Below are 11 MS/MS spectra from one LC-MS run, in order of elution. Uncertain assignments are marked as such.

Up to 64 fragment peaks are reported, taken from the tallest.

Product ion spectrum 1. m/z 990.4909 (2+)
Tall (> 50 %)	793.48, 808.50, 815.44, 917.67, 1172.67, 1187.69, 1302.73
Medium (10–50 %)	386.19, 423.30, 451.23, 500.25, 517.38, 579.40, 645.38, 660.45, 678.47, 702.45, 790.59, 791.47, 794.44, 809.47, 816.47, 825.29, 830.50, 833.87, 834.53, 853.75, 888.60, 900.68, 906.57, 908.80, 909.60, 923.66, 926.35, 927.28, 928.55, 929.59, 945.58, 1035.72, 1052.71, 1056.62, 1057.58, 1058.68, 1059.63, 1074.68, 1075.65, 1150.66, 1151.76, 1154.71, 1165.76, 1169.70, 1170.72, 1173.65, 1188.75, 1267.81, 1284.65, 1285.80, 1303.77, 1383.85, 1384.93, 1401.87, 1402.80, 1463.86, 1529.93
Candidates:
1. ALEHKVDLEDYKNQQK with a sodium ion in place of a proton (+21.982 Da); the site is not settled, 90%
Identified fragments:
ion	m/z
b10+	1172.67
y6+	808.50
b15++	917.67
y10+	1302.73
y9+	1187.69
b7+	793.48
y11+	1401.87
b6+	678.47
b6-H2O+	660.45
b10+ iso1	1173.65
b5+	579.40
b9+	1057.58
b8+	906.57
y11+ iso1	1402.80
b4+	451.23
y7+	923.66
y4+	517.38
y9+ iso1	1188.75
y10-H2O+	1284.65
y10-H2O+ iso1	1285.80
y10+ iso1	1303.77
y6-NH3+	791.47
b12+	1463.86
a4+	423.30
y12+	1529.93
y6-H2O+	790.59
b9+ iso1	1058.68
y5+	645.38
y8+	1074.68
b7+ iso1	794.44
b10-H2O+	1154.71
y6+ iso1	809.47
y4-NH3+	500.25
y8+ iso1	1075.65
y3-NH3+	386.19
b8-H2O+	888.60

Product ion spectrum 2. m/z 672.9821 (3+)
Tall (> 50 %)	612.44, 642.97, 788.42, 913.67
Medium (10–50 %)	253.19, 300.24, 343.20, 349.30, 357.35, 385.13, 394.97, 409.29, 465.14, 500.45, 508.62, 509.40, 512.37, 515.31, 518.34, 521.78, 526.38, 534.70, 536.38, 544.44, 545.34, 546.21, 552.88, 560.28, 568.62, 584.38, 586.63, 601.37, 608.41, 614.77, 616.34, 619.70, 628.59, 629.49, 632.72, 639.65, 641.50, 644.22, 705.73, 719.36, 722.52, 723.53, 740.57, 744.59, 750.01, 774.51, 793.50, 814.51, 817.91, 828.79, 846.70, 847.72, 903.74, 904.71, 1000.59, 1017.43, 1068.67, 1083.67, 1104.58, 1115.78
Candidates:
1. IQKLESDVSTQM(+15.99)EYC(+71.04)R, 75%
2. something else, 25%
Identified fragments:
ion	m/z
b5+	612.44
y5+	788.42
b8+	913.67
y4+	641.50
y5++	394.97
y2+	349.30
y3+	512.37
b7+	814.51
y8+	1104.58
y7++	509.40
y7+	1017.43
b9+ or y7-NH3+	1000.59
y8++	552.88

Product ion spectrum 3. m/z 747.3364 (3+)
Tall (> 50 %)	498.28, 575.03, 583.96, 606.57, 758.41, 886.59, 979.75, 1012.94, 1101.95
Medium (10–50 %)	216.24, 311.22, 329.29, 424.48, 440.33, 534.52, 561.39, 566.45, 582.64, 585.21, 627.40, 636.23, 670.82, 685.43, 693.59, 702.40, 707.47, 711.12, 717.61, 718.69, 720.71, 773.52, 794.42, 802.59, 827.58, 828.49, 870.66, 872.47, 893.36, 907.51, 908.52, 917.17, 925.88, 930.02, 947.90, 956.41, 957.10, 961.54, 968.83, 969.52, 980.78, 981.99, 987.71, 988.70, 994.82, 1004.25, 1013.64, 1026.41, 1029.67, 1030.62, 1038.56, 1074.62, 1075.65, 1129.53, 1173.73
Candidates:
1. SKIQKLESDVSTQMEYC(+57.02)R with a calcium ion in place of two protons (+37.947 Da) (unlocalised), 90%
Identified fragments:
ion	m/z
y3+	498.28
y6+	886.59
y5+	758.41
b10++	583.96
y16++	1012.94
y4+	627.40
y7+	987.71
y8+	1074.62
b9++	534.52
y11++	707.47
y15++	956.41
b3+	329.29
b7+	827.58
b16+++	636.23
b2+	216.24
y8+ iso1	1075.65
y17+++	718.69
y7+ iso1	988.70
b4-NH3+	440.33
y9+	1173.73

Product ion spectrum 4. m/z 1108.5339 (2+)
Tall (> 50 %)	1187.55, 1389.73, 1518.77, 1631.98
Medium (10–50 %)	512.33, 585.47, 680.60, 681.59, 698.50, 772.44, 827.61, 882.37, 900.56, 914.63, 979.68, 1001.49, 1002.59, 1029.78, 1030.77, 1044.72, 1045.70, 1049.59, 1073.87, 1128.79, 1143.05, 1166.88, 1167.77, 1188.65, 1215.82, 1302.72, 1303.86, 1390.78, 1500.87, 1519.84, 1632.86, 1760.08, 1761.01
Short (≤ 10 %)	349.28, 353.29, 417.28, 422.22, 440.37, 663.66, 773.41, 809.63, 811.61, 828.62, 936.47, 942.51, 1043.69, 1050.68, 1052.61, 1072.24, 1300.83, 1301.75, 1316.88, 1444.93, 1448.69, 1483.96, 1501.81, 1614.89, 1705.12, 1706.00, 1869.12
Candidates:
1. SKIQKLESDVSTQMEYC(+57.02)R(+14.02), 65%
2. SKIQKLESDVSTQME(+14.02)YC(+57.02)R, 20%
Too few site-determining ions to place the modification firmly.
Identified fragments under the best match:
ion	m/z
y9+	1187.55
y12+	1518.77
y13+	1631.98
y11+	1389.73
y12+ iso1	1519.84
y13+ iso1	1632.86
b9+	1029.78
y9+ iso1	1188.65
y10+	1302.72
y7+	1001.49
y11+ iso1	1390.78
y14+	1760.08
y3+	512.33
y6+	900.56
b5+	585.47
y7+ iso1	1002.59
y5+	772.44
b6+	698.50
b7+	827.61
y12-H2O+	1500.87
b6-H2O+	680.60
y14+ iso1	1761.01
b8+	914.63
b9+ iso1	1030.77
y6-H2O+	882.37
b10+	1128.79
y10+ iso1	1303.86
b11+	1215.82
y12-H2O+ iso1	1501.81
b4-NH3+	440.37
b13+	1444.93
b15+	1705.12
b12+	1316.88
y5+ iso1	773.41
b15+ iso1	1706.00
b7+ iso1	828.62
y2+	349.28
y13-NH3+	1614.89
b7-H2O+	809.63

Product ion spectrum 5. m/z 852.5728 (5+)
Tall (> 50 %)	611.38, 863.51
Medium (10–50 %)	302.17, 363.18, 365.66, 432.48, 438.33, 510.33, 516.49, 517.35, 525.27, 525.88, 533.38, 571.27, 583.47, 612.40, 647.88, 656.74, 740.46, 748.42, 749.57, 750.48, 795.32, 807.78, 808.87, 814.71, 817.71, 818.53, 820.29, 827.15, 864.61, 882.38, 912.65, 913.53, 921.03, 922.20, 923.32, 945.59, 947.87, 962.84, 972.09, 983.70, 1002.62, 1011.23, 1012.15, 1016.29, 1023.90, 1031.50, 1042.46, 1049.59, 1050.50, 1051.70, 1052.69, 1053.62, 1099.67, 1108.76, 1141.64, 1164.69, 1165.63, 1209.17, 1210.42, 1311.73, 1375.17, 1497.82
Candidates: no peptide assigned

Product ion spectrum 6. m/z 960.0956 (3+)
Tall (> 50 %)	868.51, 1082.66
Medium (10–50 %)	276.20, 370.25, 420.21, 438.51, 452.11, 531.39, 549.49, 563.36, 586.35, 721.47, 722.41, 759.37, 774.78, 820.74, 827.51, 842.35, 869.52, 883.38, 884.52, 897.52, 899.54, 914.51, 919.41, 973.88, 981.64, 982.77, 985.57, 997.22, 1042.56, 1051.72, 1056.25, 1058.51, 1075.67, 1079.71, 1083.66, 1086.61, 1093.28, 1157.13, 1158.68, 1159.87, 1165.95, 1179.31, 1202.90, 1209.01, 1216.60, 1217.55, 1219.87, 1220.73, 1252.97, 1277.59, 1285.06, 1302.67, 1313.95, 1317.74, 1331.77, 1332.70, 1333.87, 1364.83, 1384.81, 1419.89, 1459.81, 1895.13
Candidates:
1. TC(+71.04)VADESHAGC(+57.02)EKSLHTLFGDELC(+57.02)K, 70%
2. something else, 30%
Identified fragments:
ion	m/z
y9+	1082.66
y7+	868.51
y6+	721.47
y9+ iso1	1083.66
y7+ iso1	869.52
y11+	1332.70
b21++	1165.95
y20++	1159.87
y10+	1219.87
y22++	1252.97
y8+	981.64
b13+	1459.81
b12+	1331.77
b9+	985.57
y8+ iso1	982.77
y4+	549.49
b18-H2O++	997.22
y12+	1419.89
y10+ iso1	1220.73
b10+	1042.56
y6+ iso1	722.41
y18++	1051.72
b8+	914.51
b7-H2O+	759.37
b22+++	820.74
y11+ iso1	1333.87
y15++	919.41
b2+	276.20
y4-H2O+	531.39
y13++	774.78
b19++	1079.71

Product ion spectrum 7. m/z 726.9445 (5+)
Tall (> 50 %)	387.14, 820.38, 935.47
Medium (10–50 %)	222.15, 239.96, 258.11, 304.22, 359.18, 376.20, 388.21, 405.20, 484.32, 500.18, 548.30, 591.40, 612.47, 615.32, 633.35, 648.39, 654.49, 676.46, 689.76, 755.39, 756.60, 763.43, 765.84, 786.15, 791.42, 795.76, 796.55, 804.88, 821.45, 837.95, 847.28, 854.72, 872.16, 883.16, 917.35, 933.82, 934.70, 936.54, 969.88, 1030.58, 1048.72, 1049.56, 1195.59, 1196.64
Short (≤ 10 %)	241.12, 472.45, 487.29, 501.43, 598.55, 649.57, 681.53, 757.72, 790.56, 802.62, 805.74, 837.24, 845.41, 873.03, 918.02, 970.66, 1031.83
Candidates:
1. LRVDKNSWQEGDTYAC(+57.02)VVMHEALHN(+0.98)HYTQK, 80%
2. LRVDKNSWQEGDTYAC(+57.02)VVMHEALHNHYTQ(+0.98)K, 5%
3. something else, 15%
Too few site-determining ions to place the modification firmly.
Identified fragments under the best match:
ion	m/z
y3+	376.20
b4+	484.32
b20++	1195.59
y5+	676.46
y6+	791.42
y12++	755.39
y15++	934.70
y3-NH3+	359.18
b5+	612.47

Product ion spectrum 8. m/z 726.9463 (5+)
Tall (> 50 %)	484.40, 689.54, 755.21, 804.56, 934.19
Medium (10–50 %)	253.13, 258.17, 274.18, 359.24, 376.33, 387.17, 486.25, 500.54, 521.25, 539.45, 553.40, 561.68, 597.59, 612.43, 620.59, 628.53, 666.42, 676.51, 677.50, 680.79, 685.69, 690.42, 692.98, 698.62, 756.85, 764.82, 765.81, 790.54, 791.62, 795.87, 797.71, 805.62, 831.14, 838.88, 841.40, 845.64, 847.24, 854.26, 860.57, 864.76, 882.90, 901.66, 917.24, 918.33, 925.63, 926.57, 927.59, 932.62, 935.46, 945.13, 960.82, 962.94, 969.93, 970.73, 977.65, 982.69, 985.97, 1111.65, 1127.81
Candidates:
1. LRVDKN(+0.98)SWQEGDTYAC(+57.02)VVMHEALHNHYTQK, 55%
2. LRVDKNSWQEGDTYAC(+57.02)VVMHEALHNHYTQK picked at isotope +1, 15%
3. LRVDKNSWQ(+0.98)EGDTYAC(+57.02)VVMHEALHNHYTQK, 15%
4. something else, 15%
Identified fragments under the best match:
ion	m/z
y13++	804.56
y11++	689.54
b4+	484.40
y12++	755.21
y15++	934.19
y16++	969.93
b16++	962.94
y6+	790.54
y5+	676.51
b15++	882.90
b5+	612.43
y3+	376.33
y14++	854.26
y7+	927.59
y9+	1111.65
y6+ iso1	791.62
y4+	539.45
y5+ iso1	677.50
b19++	1127.81

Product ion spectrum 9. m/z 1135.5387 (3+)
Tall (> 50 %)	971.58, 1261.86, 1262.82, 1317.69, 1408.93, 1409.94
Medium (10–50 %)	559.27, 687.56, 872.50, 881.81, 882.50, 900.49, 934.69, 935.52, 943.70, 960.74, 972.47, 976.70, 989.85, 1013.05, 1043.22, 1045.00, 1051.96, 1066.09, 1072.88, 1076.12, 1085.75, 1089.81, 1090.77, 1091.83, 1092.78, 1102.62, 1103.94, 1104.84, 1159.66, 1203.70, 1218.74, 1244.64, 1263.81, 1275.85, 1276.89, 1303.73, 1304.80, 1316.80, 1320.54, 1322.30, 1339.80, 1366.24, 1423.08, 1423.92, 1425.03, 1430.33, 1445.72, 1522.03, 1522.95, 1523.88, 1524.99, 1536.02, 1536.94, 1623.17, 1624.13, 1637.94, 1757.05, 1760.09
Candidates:
1. TC(+57.02)VADESHAGC(+71.04)DKSLHTLFGDELC(+57.02)KVATLR, 35%
2. something else, 65%
Identified fragments:
ion	m/z
y11+	1261.86
y11+ iso1	1262.82
y12+	1408.93
y12+ iso1	1409.94
b12+	1317.69
b9+	971.58
y9+	1089.81
y18++	1045.00
y8+	960.74
b25++	1423.92
y15+	1760.09
y13+	1522.03
y23+++	881.81
a8+	872.50
y14+ iso1	1624.13
y14+	1623.17
y9+ iso1	1090.77
b19++	1072.88
b8+	900.49
b13+	1445.72
y8-NH3+	943.70
y6+	687.56
b8-H2O+	882.50

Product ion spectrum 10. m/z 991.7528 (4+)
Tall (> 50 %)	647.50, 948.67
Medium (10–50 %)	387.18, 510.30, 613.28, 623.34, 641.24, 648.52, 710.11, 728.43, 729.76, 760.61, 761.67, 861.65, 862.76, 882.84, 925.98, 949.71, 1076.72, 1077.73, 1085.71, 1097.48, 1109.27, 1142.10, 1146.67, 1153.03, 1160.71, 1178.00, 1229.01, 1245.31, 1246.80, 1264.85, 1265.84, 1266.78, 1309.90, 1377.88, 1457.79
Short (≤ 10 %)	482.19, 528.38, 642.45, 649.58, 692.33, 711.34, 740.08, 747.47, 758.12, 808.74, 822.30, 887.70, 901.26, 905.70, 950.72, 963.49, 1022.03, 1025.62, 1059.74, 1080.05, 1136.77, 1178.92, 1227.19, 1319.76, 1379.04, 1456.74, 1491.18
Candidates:
1. EGFGHLSPTGNTEFWLGNEKIHLISTQSTIPYVLR with a sodium ion in place of a proton (+21.982 Da) (unlocalised), 90%
Identified fragments:
ion	m/z
y5+	647.50
y8+	948.67
y11+	1264.85
y5+ iso1	648.52
y8+ iso1	949.71
b5-H2O+	510.30
y7+	861.65
y11+ iso1	1265.84
b6-H2O+	623.34
y9+	1076.72
y6+	760.61
y12+	1377.88
y11-H2O+	1246.80
b11+	1097.48
b7+	728.43
y20++	1142.10
y30+++	1146.67
y9+ iso1	1077.73
y7+ iso1	862.76
b5+	528.38
y12+ iso1	1379.04
b26+++	963.49

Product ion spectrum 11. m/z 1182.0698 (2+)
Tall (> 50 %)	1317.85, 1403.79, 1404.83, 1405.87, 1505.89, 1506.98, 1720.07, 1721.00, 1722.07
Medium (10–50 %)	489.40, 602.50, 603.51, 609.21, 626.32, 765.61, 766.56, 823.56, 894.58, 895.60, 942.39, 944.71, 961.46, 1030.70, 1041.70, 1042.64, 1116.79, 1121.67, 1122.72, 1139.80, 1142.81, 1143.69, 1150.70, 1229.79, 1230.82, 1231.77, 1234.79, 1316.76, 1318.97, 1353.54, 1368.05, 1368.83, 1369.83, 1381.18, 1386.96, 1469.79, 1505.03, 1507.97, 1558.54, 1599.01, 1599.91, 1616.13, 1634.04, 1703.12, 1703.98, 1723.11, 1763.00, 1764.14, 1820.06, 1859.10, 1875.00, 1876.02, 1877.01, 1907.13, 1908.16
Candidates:
1. NNVESVSQ(+0.98)TSSSTFEYITQLK, 55%
2. NN(+0.98)VESVSQTSSSTFEYITQLK, 10%
3. N(+0.98)NVESVSQTSSSTFEYITQLK, 5%
4. something else, 30%
Too few site-determining ions to place the modification firmly.
Identified fragments under the best match:
ion	m/z
y15+ iso1	1722.07
y15+	1721.00
y12+	1403.79
y4+	489.40
y9+	1142.81
y11+	1316.76
y6+	765.61
y13+	1505.03
y7+	894.58
b6-NH3+	626.32
b15+	1599.01
y10+	1229.79
b14+	1469.79
y5+	602.50
b15+ iso1	1599.91
b17+	1875.00
y14+	1634.04
b9-H2O+	942.39
y8+	1041.70
y16+	1820.06
b10-NH3+	1030.70
y17+	1907.13

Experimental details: organism=Ovis aries. Experimental condition: strain: Ile-de-France; material: granulosa cells from preovulatory follicles; fraction: gel band 2. The peptides come from proteins digested with trypsin. Tandem mass spectra were obtained on LTQ Orbitrap Velos. Fragment tolerance: 0.5 m/z.